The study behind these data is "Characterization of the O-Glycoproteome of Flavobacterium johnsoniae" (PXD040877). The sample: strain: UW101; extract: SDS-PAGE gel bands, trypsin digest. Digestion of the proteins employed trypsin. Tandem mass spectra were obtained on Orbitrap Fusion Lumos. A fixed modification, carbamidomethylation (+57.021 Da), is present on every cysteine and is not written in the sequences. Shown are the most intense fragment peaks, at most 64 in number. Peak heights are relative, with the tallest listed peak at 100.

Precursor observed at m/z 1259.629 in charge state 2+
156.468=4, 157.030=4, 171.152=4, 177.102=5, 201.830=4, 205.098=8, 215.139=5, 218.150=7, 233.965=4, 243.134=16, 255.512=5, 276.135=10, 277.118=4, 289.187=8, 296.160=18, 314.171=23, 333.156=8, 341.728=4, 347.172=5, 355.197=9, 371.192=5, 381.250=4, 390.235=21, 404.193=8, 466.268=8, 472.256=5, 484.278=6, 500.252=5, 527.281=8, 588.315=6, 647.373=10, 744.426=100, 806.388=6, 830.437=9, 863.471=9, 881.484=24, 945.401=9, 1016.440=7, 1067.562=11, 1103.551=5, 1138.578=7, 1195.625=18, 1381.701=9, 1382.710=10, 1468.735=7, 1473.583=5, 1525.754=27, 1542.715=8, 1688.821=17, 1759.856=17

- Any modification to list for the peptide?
  No, none to report.

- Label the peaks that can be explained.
  y2 +AK: 218.150
y3 +A: 289.187
y4 +T: 390.235
y7 +GSI: 647.373
y8 +P: 744.426
y9 +H: 881.484
y10 +W: 1067.562
y12 +GA: 1195.625
y13 +W: 1381.701
y14 +S: 1468.735
y15 +G: 1525.754
y16 +Y: 1688.821
y17 +A: 1759.856
b2 +EI: 243.134
b3 +A: 314.171
b5 +LG: 484.278
b8 +FQA: 830.437
y9-H2O: 863.471
b3-H2O: 296.160
b5-H2O: 466.268
a2: 215.139
int. GF-CO: 177.102
int. GF: 205.098
int. FQ: 276.135
int. GFQ: 333.156
int. FQA: 347.172
int. PGSI: 355.197
int. GFQA: 404.193
int. PGSITA: 527.281
y13 isotope: 1382.710

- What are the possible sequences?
  EIALGFQAYGSWGAWHPGSITAAK
Est. probability: 99%

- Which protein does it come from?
  PKD domain containing protein (Fjoh_1410, A5FK25), residues 315 to 338.

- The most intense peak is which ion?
  The ion y8 gives the peak at m/z 744.426; it corresponds to the last 8 residues (PGSITAAK), charge 1+.